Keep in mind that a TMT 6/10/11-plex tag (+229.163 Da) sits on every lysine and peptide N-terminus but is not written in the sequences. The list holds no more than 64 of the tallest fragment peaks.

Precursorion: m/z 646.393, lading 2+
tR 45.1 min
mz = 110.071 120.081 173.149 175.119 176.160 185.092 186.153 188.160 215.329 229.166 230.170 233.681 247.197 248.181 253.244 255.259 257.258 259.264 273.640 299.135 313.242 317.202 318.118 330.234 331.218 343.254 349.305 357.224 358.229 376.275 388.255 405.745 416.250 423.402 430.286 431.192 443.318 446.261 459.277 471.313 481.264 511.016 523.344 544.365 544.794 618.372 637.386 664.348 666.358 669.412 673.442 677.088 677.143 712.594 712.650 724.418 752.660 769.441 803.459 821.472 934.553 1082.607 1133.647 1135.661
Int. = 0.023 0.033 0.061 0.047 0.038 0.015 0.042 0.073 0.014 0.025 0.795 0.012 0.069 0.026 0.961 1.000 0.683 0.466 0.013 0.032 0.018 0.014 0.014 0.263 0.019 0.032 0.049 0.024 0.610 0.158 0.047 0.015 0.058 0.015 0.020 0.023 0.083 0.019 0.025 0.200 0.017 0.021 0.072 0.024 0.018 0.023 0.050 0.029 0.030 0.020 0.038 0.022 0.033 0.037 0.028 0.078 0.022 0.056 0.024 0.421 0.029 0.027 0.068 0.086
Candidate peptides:
* QLPSNFK - secure
Modifications: only the fixed ones
Elemental formula: C54[13C]8H100N12[15N]2O15
Calculated monoisotopic mass: 1290.7702 Da
Cleavages seen: 6 of 6
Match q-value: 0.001
Marked peaks: 120.081 [imm F], 230.170 [whole tag], 299.135 [PSN internal], 330.234 [a1], 358.229 [b1], 376.275 [y1], 443.318 [a2], 471.313 [b2], 523.344 [y2], 637.386 [y3], 724.418 [y4], 769.441 [b5], 803.459 [y5-18], 821.472 [y5], 934.553 [y6]

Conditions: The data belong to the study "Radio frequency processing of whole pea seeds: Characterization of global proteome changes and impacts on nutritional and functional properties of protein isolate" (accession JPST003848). Species of origin: Lathyrus oleraceus subsp. oleraceus. Digestion: trypsin. The instrument used was Q Exactive.